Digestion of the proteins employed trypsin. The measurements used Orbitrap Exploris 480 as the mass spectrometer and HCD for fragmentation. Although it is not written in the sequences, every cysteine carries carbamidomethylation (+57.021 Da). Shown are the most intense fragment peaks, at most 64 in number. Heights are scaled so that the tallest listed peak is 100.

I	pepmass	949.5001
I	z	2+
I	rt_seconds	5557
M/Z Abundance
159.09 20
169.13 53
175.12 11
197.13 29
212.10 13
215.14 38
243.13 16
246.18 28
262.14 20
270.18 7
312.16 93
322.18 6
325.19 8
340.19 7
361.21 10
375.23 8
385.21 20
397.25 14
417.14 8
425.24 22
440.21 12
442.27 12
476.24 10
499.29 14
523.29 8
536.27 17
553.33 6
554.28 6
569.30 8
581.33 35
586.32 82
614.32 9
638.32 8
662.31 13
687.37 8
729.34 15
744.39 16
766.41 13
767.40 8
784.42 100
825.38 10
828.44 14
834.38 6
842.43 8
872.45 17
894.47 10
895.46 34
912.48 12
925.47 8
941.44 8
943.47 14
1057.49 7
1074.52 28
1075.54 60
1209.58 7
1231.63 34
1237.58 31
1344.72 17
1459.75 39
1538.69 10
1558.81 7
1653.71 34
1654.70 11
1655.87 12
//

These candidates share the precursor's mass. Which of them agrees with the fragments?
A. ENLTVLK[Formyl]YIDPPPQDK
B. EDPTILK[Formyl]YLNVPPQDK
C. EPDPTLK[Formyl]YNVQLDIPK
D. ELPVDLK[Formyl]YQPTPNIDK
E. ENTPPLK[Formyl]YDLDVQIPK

D (ELPVDLK[Formyl]YQPTPNIDK).

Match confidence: highly likely, 90%
Marked peaks: {"784.42": "y7", "312.16": "internal PVD", "586.32": "y5", "1075.54": "y9", "169.13": "internal PV-CO", "1459.75": "y12", "215.14": "a2", "581.33": "internal PVDLK[Formyl]", "895.46": "y8-NH3", "1231.63": "y10", "197.13": "internal PV", "425.24": "internal LPVD", "385.21": "internal DLK[Formyl]", "262.14": "y2", "1344.72": "y11", "536.27": "b5-H2O", "243.13": "b2", "744.39": "internal PVDLK[Formyl]Y", "828.44": "y14²⁺", "766.41": "y7-H2O", "212.10": "internal PN", "440.21": "internal PNID", "1655.87": "y14", "912.48": "y8", "894.47": "y8-H2O", "767.40": "y7-NH3", "325.19": "internal PNI", "523.29": "internal PTPNI", "687.37": "y6", "638.32": "internal PTPNID", "569.30": "y5-NH3", "375.23": "y3", "1558.81": "y13", "270.18": "internal LK[Formyl]", "340.19": "b3"}